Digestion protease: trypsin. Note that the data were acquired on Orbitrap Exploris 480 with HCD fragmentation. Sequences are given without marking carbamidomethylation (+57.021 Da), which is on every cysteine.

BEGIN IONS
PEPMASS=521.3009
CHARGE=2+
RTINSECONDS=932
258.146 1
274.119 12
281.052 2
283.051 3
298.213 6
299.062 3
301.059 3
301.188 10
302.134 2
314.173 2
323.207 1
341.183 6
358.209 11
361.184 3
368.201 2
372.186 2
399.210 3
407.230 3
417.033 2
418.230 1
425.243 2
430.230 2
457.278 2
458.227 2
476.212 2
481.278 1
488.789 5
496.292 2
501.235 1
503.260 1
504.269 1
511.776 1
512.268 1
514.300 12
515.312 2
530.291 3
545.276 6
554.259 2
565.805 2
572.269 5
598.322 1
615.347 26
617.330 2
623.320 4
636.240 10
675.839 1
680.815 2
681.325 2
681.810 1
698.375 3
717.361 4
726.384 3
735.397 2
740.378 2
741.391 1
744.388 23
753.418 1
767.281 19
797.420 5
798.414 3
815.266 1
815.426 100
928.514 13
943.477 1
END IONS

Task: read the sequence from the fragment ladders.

Neutral precursor mass: 1040.587 Da, from m/z 521.3009 at charge 2+.

y series | from C-terminus | start H2O + H+ (19.018):
y? 358.209: +339.191 = a stretch that the mass alone does not identify
y? 457.278: +99.069 = V
y? 514.300: +57.022 = G
y? 615.347: +101.047 = T
y? 744.388: +129.041 = E
y? 815.426: +71.038 = A
y? 928.514: +113.088 = L/I
Mass difference, last y ion to MH+: 113.08 = L/I

The steps fix LLAETGV<339.191>, where a mass stands for residues that they leave open. L = Leu or Ile.

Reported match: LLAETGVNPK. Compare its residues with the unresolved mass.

339.191: NPK, 339.191 by calculation
The whole peptide comes to 1040.587 Da, against 1040.587 measured.

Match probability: 0.99
Assignments:
mz,ion
358.209,y3
457.278,y4
514.300,y5
615.347,y6
744.388,y7
815.426,y8
928.514,y9
298.213,b3
341.183,y3-NH3
598.322,y6-NH3
726.384,y7-H2O
797.420,y8-H2O
399.210,y8-H2O²⁺
258.146,internal TGV
302.134,internal AET
314.173,internal LAE
372.186,internal TGVN